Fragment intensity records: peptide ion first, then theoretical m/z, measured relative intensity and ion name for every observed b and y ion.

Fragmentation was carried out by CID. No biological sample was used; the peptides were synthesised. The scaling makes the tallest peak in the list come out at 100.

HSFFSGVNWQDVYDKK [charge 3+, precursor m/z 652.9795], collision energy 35
    225.098; 12 = b2
    275.208; 37 = y2
    277.153; 1 = y4^2
    326.687; 6 = y5^2
    372.167; 6 = b3
    381.682; 1 = b7^2
    384.200; 3 = y6^2
    390.235; 9 = y3
    438.704; 1 = b8^2
    448.230; 4 = y7^2
    519.235; 8 = b4
    531.743; 14 = b9^2
    541.269; 26 = y8^2
    553.298; 21 = y4
    595.773; 2 = b10^2
    598.291; 37 = y9^2
    606.267; 5 = b5
    663.289; 18 = b6
    676.336; 6 = y11^2
    702.820; 7 = b12^2
    719.852; 16 = y12^2
    762.357; 42 = b7
    767.393; 53 = y6
    784.352; 7 = b13^2
    793.386; 33 = y13^2
    841.865; 6 = b14^2
    866.920; 98 = y14^2
    876.400; 42 = b8
    895.452; 27 = y7
    905.913; 9 = b15^2
    910.436; 100 = y15^2
    1062.479; 10 = b9
    1081.531; 16 = y8
    1190.538; 4 = b10
    1195.574; 10 = y9
    1305.565; 5 = b11
    1404.633; 2 = b12

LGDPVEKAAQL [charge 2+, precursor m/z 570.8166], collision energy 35
    171.113; 2 = b2
    260.160; 8 = y2
    286.140; 27 = b3
    331.198; 2 = y3
    370.203; 2 = b7^2
    379.724; 2 = y7^2
    383.193; 6 = b4
    402.235; 2 = y4
    405.721; 2 = b8^2
    428.250; 78 = y8^2
    441.240; 12 = b9^2
    482.261; 27 = b5
    485.764; 32 = y9^2
    505.269; 100 = b10^2
    514.275; 16 = y10^2
    530.330; 13 = y5
    611.304; 30 = b6
    659.372; 15 = y6
    739.398; 8 = b7
    758.441; 11 = y7
    810.436; 13 = b8
    855.493; 52 = y8
    881.473; 44 = b9
    970.520; 6 = y9
    1009.531; 9 = b10
    1027.542; 4 = y10

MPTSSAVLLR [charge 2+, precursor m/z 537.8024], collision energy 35
    175.119; 2 = y1
    229.101; 8 = b2
    286.200; 1 = y5^2
    288.203; 13 = y2
    330.148; 9 = b3
    373.232; 1 = y7^2
    401.287; 12 = y3
    417.180; 3 = b4
    423.756; 4 = y8^2
    472.282; 100 = y9^2
    500.355; 15 = y4
    504.212; 4 = b5
    571.393; 16 = y5
    575.249; 3 = b6
    658.425; 25 = y6
    674.318; 3 = b7
    745.457; 30 = y7
    787.402; 2 = b8
    846.504; 39 = y8
    900.486; 2 = b9
    943.557; 28 = y9

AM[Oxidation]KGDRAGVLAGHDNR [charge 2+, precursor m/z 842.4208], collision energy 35
    289.162; 57 = y2
    583.313; 100 = y11^2
    669.306; 14 = y6
    1395.680; 71 = b14

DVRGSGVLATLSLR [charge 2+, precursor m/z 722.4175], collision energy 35
    615.370; 3 = y12^2
    660.404; 2 = y6
    664.904; 100 = y13^2
    773.488; 2 = y7
    929.578; 1 = y9
    1073.631; 5 = y11
    1269.716; 2 = b13

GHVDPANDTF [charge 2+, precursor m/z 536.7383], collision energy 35
    166.086; 9 = y1
    267.134; 8 = y2
    294.156; 2 = b3
    382.161; 3 = y3
    403.675; 3 = b8^2
    409.183; 11 = b4
    454.199; 100 = b9^2
    496.204; 3 = y4
    577.273; 6 = b6
    664.294; 10 = y6
    691.316; 11 = b7
    779.321; 1 = y7
    806.343; 13 = b8
    907.390; 31 = b9

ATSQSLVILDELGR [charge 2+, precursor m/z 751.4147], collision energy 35
    232.140; 7 = y2
    345.224; 8 = y3
    388.183; 3 = b4
    457.769; 2 = y8^2
    474.267; 16 = y4
    475.215; 7 = b5
    588.299; 21 = b6
    589.294; 74 = y5
    621.856; 3 = y11^2
    665.372; 14 = y12^2
    687.367; 28 = b7
    702.378; 68 = y6
    715.896; 2 = y13^2
    800.451; 25 = b8
    815.462; 100 = y7
    913.535; 30 = b9
    914.531; 88 = y8
    1027.615; 19 = y9
    1028.562; 16 = b10
    1114.647; 23 = y10
    1157.605; 8 = b11
    1242.705; 3 = y11
    1270.689; 17 = b12
    1327.710; 6 = b13
    1329.737; 3 = y12

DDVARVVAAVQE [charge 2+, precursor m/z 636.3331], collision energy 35
    276.119; 31 = y2
    375.187; 21 = y3
    446.225; 16 = y4
    449.243; 9 = b9^2
    471.772; 2 = y9^2
    498.777; 38 = b10^2
    517.262; 26 = y5
    521.306; 4 = y10^2
    557.268; 4 = b5
    562.807; 17 = b11^2
    578.820; 11 = y11^2
    616.330; 6 = y6
    656.336; 5 = b6
    715.398; 2 = y7
    755.405; 35 = b7
    826.442; 29 = b8
    871.500; 1 = y8
    897.479; 55 = b9
    942.537; 2 = y9
    996.547; 100 = b10
    1124.606; 3 = b11

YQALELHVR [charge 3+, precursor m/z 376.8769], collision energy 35
    175.119; 2 = y1
    206.127; 3 = y3^2
    262.669; 19 = y4^2
    274.187; 4 = y2
    292.129; 28 = b2
    327.190; 4 = y5^2
    363.166; 3 = b3
    383.732; 5 = y6^2
    411.246; 6 = y3
    419.251; 100 = y7^2
    428.222; 1 = b7^2
    476.250; 1 = b4
    483.280; 7 = y8^2
    524.330; 4 = y4
    605.293; 3 = b5
    653.373; 5 = y5

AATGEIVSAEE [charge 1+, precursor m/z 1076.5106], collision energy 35
    430.193; 2 = b5
    534.241; 7 = y5
    543.277; 12 = b6
    642.346; 39 = b7
    647.325; 7 = y6
    729.378; 18 = b8
    800.415; 46 = b9
    833.389; 3 = y8
    929.457; 100 = b10
    934.436; 15 = y9
    1005.474; 1 = y10

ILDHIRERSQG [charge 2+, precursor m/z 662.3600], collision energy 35
    447.231; 5 = y4
    479.261; 2 = b4
    491.762; 100 = y8^2
    517.299; 3 = b8^2
    549.276; 4 = y9^2
    576.274; 3 = y5
    592.345; 2 = b5
    605.818; 3 = y10^2
    624.844; 5 = b10^2
    877.489; 2 = b7

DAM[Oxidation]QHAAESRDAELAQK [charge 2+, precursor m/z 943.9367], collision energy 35
    346.208; 7 = y3
    459.293; 20 = y4
    599.224; 7 = b5
    614.754; 7 = b11^2
    659.372; 33 = y6
    670.261; 7 = b6
    713.358; 20 = y13^2
    714.794; 40 = b13^2
    771.336; 100 = b14^2
    774.399; 27 = y7
    777.387; 20 = y14^2
    806.855; 40 = b15^2
    870.341; 80 = b8
    886.423; 80 = y16^2
    1017.532; 27 = y9
    1146.575; 13 = y10
    1217.612; 27 = y11
    1228.501; 40 = b11
    1288.649; 20 = y12
    1299.538; 7 = b12
    1425.708; 13 = y13
    1428.581; 33 = b13
    1541.665; 20 = b14
    1612.702; 20 = b15